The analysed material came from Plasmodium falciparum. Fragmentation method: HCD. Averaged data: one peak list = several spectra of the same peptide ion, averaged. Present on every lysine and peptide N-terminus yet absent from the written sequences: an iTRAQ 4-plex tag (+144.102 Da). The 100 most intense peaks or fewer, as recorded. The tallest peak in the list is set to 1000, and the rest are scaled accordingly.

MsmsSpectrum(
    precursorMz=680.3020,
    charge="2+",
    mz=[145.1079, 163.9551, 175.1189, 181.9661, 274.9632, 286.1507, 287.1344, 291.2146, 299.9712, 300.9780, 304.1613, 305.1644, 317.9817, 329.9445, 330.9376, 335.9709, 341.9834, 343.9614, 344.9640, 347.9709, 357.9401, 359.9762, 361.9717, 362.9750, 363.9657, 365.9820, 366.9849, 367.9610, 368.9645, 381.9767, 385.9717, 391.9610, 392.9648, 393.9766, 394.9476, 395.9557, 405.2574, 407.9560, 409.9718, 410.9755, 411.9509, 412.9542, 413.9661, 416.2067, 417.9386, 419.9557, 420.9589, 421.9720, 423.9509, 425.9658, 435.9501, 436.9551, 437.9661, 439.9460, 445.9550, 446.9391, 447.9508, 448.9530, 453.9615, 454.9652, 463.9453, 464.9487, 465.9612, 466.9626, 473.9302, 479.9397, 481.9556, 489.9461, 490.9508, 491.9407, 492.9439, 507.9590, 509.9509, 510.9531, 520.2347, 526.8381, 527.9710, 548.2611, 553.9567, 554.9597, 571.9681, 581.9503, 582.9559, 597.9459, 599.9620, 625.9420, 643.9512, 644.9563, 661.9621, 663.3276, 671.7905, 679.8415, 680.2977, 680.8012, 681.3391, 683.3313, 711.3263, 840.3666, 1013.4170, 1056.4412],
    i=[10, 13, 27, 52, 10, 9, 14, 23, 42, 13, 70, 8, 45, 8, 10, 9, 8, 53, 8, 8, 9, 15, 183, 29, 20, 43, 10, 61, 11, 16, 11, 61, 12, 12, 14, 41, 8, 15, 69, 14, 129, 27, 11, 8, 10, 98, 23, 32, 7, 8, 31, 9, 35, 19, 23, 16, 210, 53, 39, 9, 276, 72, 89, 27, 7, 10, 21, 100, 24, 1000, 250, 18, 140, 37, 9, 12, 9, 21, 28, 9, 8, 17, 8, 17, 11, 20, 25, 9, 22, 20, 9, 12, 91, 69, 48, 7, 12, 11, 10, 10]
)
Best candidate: AMSNYETDER, probable
Modified residues: only the fixed ones
Monoisotopic mass: 1358.5894 Da
Share of listed intensity explained: 9%
Assigned peaks:
m/z 145.11: intact tag
m/z 175.12: y1
m/z 286.15: y2-H2O
m/z 287.13: y2-NH3
m/z 304.16: y2
m/z 305.16: y2 isotope
m/z 416.21: b3-H2O
m/z 520.23: y4
m/z 548.26: b4
m/z 671.79: precursor-NH3^2+
m/z 680.30: precursor^2+
m/z 680.80: precursor^2+ isotope
m/z 683.33: a5
m/z 711.33: b5
m/z 840.37: b6
m/z 1013.42: y8
m/z 1056.44: b8